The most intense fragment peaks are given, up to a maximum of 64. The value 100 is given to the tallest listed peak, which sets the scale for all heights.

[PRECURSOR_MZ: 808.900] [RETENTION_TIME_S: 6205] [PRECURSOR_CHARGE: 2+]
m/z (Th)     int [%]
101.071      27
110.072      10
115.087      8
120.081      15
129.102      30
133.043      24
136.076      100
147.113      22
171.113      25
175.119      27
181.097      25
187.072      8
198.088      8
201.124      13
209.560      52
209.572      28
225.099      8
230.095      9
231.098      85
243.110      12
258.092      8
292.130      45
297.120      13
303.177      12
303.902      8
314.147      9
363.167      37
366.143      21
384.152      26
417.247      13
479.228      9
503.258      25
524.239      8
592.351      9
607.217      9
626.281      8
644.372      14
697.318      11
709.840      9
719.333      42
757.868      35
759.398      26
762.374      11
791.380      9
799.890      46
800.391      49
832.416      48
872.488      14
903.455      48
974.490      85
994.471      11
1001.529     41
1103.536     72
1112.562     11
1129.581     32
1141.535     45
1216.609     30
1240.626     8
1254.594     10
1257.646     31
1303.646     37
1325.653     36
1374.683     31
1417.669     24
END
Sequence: QNASLQ[+0.9840]AAITDAEQR
Match probability: 99%
Also possible: none
Calculated monoisotopic mass: 1615.7802 Da
Backbone bonds with an ion: 11 of 14
From protein: Keratin, type II cytoskeletal 78 (KRT78, Q8N1N4)
Residues: 349-363
Species: Homo sapiens
Assigned peaks:
a1	101.071
y1	175.119
int(DA)	187.072
int(SL)	201.124
b2-18	225.099
b2	243.110
b3-17	297.120
y2	303.177
b3	314.147
b4-17	384.152
y4	503.258
b6-17	626.281
b7-17	697.318
y6	719.333
p-18^2	799.890
p-17^2	800.391
y7	832.416
y8	903.455
y9	974.490
y10	1103.536
y11	1216.609
y12	1303.646
y13	1374.683

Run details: The sample under study is from Homo sapiens. Conditions of this sample: material: stimulated saliva; extract: LysC and trypsin digest; method: nano-LC C18 reversed phase, Q Exactive HF, top12 DDA HCD. Proteolysis was carried out with trypsin. Fragmentation was carried out by HCD.